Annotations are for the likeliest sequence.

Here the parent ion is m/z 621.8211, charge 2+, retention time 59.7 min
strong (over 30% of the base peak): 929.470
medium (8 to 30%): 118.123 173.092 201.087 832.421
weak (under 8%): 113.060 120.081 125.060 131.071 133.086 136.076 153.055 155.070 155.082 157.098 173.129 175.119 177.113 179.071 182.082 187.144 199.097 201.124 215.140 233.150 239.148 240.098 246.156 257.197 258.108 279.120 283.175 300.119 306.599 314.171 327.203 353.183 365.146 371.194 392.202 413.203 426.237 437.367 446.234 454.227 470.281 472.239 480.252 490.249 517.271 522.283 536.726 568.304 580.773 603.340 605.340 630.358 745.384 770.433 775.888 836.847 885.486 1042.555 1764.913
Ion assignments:
  175.119 y1 +R
  246.156 y2 +A
  446.234 y4 +AE
  517.271 y5 +A
  630.358 y6 +I
  745.384 y7 +D
  832.421 y8 +S
  929.470 y9 +P
  1042.555 y10 +L
  201.087 b2 +EA
  314.171 b3 +L
  173.092 a2
  300.119 int. PSD
  371.194 int. DIAA
  413.203 int. LPSD
Peptide call: EALPSDIAAEAR
Estimated confidence: almost certain
Precursor error: +2.0 ppm
Explained intensity: 57%
Bonds covered: 9 of 11
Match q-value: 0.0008
Organism: Homo sapiens
Stretches of unproven order: E1-A2, A9-E10

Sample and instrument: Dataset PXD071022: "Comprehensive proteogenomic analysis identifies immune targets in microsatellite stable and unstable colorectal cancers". The material is from Homo sapiens. Digestion enzyme: none used. Acquisition was done on Orbitrap Ascend.